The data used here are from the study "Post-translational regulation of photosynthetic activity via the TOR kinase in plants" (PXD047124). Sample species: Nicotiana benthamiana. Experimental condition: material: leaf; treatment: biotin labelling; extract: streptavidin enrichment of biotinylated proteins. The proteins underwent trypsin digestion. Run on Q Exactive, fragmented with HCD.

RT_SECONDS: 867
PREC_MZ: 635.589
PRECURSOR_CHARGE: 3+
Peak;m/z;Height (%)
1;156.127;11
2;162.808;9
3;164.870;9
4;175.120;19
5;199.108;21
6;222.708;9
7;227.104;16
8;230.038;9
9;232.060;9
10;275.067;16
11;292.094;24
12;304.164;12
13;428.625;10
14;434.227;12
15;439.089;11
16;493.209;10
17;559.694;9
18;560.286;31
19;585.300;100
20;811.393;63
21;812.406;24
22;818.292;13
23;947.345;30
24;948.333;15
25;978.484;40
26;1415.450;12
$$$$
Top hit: M[+15.9949]PEEEDAEM[+15.9949]PEPSPER
Reliability: 0.90
Next best: none close
Molecular formula: C76H117N19O34S2
Theoretical neutral mass: 1903.7452 Da
Share of listed intensity explained: 50%
Cleavages seen: 6 of 15
Peak identities:
y1	175.120
y2	304.164
y5	585.300
y7	811.393
b7	818.292
b8	947.345
internal-PE-CO	199.108
internal-PE	227.104